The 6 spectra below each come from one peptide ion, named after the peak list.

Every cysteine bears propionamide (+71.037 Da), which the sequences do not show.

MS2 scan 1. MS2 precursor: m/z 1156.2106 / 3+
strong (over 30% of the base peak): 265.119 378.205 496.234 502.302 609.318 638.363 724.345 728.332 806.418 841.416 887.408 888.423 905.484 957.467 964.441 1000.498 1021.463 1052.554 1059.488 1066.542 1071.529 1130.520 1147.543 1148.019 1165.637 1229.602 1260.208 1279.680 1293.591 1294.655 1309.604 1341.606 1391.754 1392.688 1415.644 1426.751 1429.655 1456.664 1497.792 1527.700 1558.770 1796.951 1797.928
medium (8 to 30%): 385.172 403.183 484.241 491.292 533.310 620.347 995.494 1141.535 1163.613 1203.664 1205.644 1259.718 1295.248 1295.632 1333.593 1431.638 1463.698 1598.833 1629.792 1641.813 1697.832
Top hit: TYLLFFPNDEVMNQNLAYYAAM[+15.9949]LGEEHTR [0.90]
PTMs: oxidation on M22
Elemental formula: C156H228N38O48S2
Bond coverage: 12 of 28
Taxon: Homo sapiens
Marked peaks: 378.205 [b3+] | 265.119 [b2+] | 1341.606 [y23++] | 1130.520 [y10+] | 728.332 [y6+] | 1293.591 [y11+] | 1527.700 [y13+] | 1456.664 [y12+] | 841.416 [y7+] | 1059.488 [y9+] | 1309.604 [y23-CH4SO++] | 638.363 [b5+] | 1229.602 [y11-CH4SO+] | 995.494 [y9-CH4SO+] | 620.347 [b5-H2O+] | 1463.698 [y13-CH4SO+] | 491.292 [b4+]

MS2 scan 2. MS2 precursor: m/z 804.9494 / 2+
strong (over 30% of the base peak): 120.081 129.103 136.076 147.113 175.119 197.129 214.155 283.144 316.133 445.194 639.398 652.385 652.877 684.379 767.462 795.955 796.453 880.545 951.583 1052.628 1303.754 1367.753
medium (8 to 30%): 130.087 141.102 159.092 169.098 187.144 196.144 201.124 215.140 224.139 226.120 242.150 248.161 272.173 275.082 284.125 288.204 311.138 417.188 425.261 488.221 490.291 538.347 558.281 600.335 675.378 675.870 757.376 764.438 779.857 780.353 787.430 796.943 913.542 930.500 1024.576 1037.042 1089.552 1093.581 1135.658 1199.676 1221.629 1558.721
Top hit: QLPAM[+15.9949]TALQTLHLR [0.99]
PTMs: oxidation on M5
Elemental formula: C70H121N21O20S
Bond coverage: 11 of 13
Taxon: Homo sapiens
Marked peaks: 684.379 [y12++] | 214.155 [a2+] | 1303.754 [y12-CH4SO+] | 1052.628 [y9+] | 880.545 [y7+] | 175.119 [y1+] | 1367.753 [y12+] | 796.453 [precursor-H2O++ isotope] | 652.385 [y12-CH4SO++] | 767.462 [y6+] | 951.583 [y8+] | 639.398 [y5+] | 795.955 [precursor-H2O++] | 316.133 [internal-PAM[+15.9949]] | 425.261 [y3+] | 242.150 [b2+] | 224.139 [b2-H2O+] | 1135.658 [y10-CH4SO+] | 288.204 [y2+] | 675.378 [y12-H2O++] | 675.870 [y12-NH3++] | 1199.676 [y10+] | 488.221 [internal-PAM[+15.9949]TA] | 538.347 [y4+] | 600.335 [y10++]

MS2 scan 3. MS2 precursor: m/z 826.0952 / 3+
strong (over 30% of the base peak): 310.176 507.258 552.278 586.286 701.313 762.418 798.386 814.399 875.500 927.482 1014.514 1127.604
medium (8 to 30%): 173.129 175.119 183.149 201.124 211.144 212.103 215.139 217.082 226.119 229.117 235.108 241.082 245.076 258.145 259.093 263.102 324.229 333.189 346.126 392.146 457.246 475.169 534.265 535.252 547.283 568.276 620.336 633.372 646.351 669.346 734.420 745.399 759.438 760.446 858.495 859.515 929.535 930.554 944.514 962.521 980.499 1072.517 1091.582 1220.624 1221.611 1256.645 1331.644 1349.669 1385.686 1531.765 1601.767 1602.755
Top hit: [-17.0265]-QGLNGVPILSEEELSLLDEFYK [0.99]
PTMs: cyclisation to pyroglutamate on the N-terminus
Elemental formula: C113H174N24O38
Bond coverage: 14 of 21
Taxon: Homo sapiens
Marked peaks: 1014.514 [y8+] | 814.399 [y6+] | 701.313 [y5+] | 927.482 [y7+] | 552.278 [b6+] | 762.418 [b8+] | 1127.604 [y9+] | 875.500 [b9+] | 586.286 [y4+] | 310.176 [y2+] | 1349.669 [b13+] | 457.246 [y3+] | 535.252 [b6-NH3+] | 259.093 [internal-EE] | 1256.645 [y10+] | 217.082 [internal-SE] | 211.144 [internal-PI] | 745.399 [b8-NH3+] | 183.149 [internal-PI-CO] | 201.124 [internal-LS] | 173.129 [internal-LS-CO] | 1220.624 [b12+] | 669.346 [internal-PILSEE] | 734.420 [a8+] | 1331.644 [b13-H2O+] | 1601.767 [y13+] | 1091.582 [b11+] | 241.082 [internal-EE-H2O] | 962.521 [b10+] | 229.117 [internal-LD] | 346.126 [internal-SEE] | 1385.686 [y11+] | 392.146 [internal-DEF] | 1531.765 [b15-H2O+] | 324.229 [internal-PIL] | 245.076 [internal-DE] | 475.169 [internal-SEEE] | 534.265 [b6-H2O+] | 568.276 [y4-H2O+] | 944.514 [b10-H2O+]

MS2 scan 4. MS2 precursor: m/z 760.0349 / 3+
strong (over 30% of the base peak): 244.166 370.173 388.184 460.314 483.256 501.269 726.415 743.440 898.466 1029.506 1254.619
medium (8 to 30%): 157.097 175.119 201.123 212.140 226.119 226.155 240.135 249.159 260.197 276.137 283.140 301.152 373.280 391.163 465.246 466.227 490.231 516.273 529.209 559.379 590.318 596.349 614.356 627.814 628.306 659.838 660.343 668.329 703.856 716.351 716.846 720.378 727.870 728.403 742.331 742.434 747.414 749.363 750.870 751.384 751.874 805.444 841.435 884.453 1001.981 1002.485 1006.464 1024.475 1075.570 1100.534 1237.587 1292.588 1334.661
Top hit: M[+15.9949]KDVYEKNPQMGDPGSLQPK [0.90]
PTMs: oxidation on M1
Elemental formula: C97H156N26O33S2
Bond coverage: 9 of 19
Taxon: Homo sapiens
Marked peaks: 483.256 [internal-PGSLQ] | 726.415 [y7+] | 244.166 [y2+] | 1029.506 [y10+] | 1254.619 [y12+] | 898.466 [y9+] | 212.140 [b2-CH4SO+] | 627.814 [y12++] | 1002.485 [y18++ isotope] | 529.209 [internal-PQMGD] | 276.137 [b2+] | 391.163 [b3+] | 1024.475 [b8+] | 841.435 [y8+] | 1237.587 [y12-NH3+] | 490.231 [b4+] | 1001.981 [y18++] | 226.155 [y2-H2O+] | 1006.464 [b8-H2O+]

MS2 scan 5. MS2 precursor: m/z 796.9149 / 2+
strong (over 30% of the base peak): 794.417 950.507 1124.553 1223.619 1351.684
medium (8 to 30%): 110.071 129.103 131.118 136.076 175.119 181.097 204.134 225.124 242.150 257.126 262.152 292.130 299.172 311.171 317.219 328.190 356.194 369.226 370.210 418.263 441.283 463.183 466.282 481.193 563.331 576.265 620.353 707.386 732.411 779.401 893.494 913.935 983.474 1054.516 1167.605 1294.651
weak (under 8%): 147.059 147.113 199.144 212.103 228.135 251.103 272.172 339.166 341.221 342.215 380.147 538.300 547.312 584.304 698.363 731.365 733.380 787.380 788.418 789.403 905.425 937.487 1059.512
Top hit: LQGAVCGVSSGPPPPR [0.99]
PTMs: only the fixed ones
Elemental formula: C68H113N21O21S
Bond coverage: 14 of 15
Taxon: Homo sapiens
Marked peaks: 1124.553 [y11+] | 950.507 [y10+] | 1351.684 [y14+] | 794.417 [y8+] | 1223.619 [y12+] | 242.150 [b2+] | 563.331 [y5+] | 299.172 [b3+] | 370.210 [b4+] | 620.353 [y6+] | 369.226 [y3+] | 175.119 [y1+] | 707.386 [y7+] | 893.494 [y9+] | 466.282 [y4+] | 1294.651 [y13+] | 257.126 [internal-QGA] | 225.124 [b2-NH3+] | 356.194 [internal-QGAV] | 228.135 [internal-GAV] | 339.166 [internal-SGPP] | 342.215 [a4+] | 272.172 [y2+] | 731.365 [y15-H2O++]

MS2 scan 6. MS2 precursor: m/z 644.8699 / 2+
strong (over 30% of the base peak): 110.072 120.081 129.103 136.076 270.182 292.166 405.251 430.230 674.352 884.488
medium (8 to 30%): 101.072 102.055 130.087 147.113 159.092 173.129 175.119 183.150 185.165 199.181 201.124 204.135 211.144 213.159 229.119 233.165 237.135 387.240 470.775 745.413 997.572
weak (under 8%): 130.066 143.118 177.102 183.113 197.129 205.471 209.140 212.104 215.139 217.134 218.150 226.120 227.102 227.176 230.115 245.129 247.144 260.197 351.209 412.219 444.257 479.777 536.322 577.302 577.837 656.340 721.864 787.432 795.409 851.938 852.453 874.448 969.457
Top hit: YKLPIPFPEGK [0.99]
PTMs: none
Elemental formula: C64H97N13O15
Bond coverage: 8 of 10
Taxon: Homo sapiens
Marked peaks: 129.103 [y1-H2O+] | 674.352 [y6+] | 120.081 [Imm-F] | 884.488 [y8+] | 430.230 [y4+] | 136.076 [Imm-Y] | 292.166 [b2+] | 405.251 [b3+] | 147.113 [y1+] | 997.572 [y9+] | 130.087 [y1-NH3+] | 211.144 [internal-LP] | 102.055 [Imm-E] | 387.240 [b3-H2O+] | 183.150 [internal-LP-CO] | 204.135 [y2+] | 656.340 [y6-H2O+] | 787.432 [y7+] | 412.219 [y4-H2O+] | 245.129 [internal-PF] | 577.302 [y5+] | 227.102 [internal-PE] | 217.134 [internal-PF-CO]

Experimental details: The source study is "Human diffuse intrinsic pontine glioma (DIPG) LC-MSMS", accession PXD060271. Sample organism: Homo sapiens. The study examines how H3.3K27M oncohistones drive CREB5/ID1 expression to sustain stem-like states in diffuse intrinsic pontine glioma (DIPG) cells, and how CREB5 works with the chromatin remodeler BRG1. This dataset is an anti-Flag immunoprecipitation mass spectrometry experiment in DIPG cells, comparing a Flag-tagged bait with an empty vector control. Proteins were proteolysed with trypsin. Spectra from Q Exactive HF, fragmentation method HCD.